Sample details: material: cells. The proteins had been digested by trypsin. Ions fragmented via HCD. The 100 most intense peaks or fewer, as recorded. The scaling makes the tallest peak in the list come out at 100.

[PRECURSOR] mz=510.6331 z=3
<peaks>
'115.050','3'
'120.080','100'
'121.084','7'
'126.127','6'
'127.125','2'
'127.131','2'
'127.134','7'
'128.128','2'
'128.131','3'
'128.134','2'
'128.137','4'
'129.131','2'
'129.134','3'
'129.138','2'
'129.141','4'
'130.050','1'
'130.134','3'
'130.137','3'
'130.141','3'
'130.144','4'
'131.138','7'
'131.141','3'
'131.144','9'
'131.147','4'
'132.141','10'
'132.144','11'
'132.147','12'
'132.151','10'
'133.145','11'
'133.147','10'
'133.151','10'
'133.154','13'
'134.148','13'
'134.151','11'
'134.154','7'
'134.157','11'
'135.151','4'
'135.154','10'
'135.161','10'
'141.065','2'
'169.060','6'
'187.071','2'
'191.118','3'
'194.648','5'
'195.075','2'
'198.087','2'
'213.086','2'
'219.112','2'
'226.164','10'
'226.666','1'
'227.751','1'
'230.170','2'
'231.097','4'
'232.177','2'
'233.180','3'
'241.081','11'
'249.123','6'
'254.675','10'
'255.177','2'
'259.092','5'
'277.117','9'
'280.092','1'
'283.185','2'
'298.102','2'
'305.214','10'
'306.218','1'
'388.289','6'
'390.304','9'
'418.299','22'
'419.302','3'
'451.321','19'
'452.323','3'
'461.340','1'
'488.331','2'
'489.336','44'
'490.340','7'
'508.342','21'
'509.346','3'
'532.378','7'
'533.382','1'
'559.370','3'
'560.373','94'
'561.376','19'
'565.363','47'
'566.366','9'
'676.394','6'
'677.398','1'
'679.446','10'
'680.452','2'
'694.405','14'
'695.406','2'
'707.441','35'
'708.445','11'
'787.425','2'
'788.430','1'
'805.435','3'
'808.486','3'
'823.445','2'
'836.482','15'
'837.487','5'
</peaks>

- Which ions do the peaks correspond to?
  451.321: y1 +K[TMTpro] | 226.164: y1 2+ | 508.342: y2 +G | 254.675: y2 2+ | 565.363: y3 +G | 283.185: y3 2+ | 694.405: y4 +E | 823.445: y5 +E | 418.299: b1 +[TMTpro]-I | 489.336: b2 +A | 560.373: b3 +A | 707.441: b4 +F | 836.482: b5 +E | 676.394: y4-H2O | 805.435: y5-H2O | 390.304: a1 | 461.340: a2 | 532.378: a3 | 679.446: a4 | 808.486: a5 | 115.050: int. GG | 169.060: int. EG-H2O | 187.071: int. EG | 191.118: int. AF-CO | 219.112: int. AF | 231.097: int. EE-CO | 241.081: int. EE-H2O | 249.123: int. FE-CO | 259.092: int. EE | 277.117: int. FE | 120.080: imm F | 305.214: cleaved tag | 126.127: reporter ion | 127.125: reporter ion | 127.131: reporter ion | 127.134: reporter ion | 128.128: reporter ion | 128.131: reporter ion | 128.134: reporter ion | 128.137: reporter ion | 129.131: reporter ion | 129.134: reporter ion | 129.138: reporter ion | 129.141: reporter ion | 130.134: reporter ion | 130.137: reporter ion | 130.141: reporter ion | 130.144: reporter ion | 131.138: reporter ion | 131.141: reporter ion | 131.144: reporter ion | 131.147: reporter ion | 132.141: reporter ion | 132.144: reporter ion | 132.147: reporter ion | 132.151: reporter ion | 133.145: reporter ion | 133.147: reporter ion | 133.151: reporter ion | 133.154: reporter ion | 134.148: reporter ion | 134.151: reporter ion | 134.154: reporter ion | 134.157: reporter ion | 135.151: reporter ion | 135.154: reporter ion | 135.161: reporter ion | 121.084: imm F isotope | 226.666: y1 2+ isotope | 255.177: y2 2+ isotope | 306.218: cleaved tag isotope | 419.302: b1 isotope | 452.323: y1 isotope | 490.340: b2 isotope | 509.346: y2 isotope | 533.382: a3 isotope | 561.376: b3 isotope | 566.366: y3 isotope | 677.398: y4-H2O isotope | 680.452: a4 isotope | 695.406: y4 isotope | 708.445: b4 isotope | 837.487: b5 isotope

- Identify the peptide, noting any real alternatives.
  * [TMTpro]-IAAFEEGGK[TMTpro] | 99%

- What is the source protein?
  1-phosphatidylinositol 4,5-bisphosphate phosphodiesterase beta-3 (PLCB3, Q01970), residues 796 to 804.

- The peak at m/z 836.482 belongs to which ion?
  Assignment for m/z 836.482: b5, i.e. the first 5 residues (IAAFE), charge 1+.

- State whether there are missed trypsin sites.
  No missed sites.

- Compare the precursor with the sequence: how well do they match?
  Calculated m/z 510.6322 implies an error of +1.8 ppm.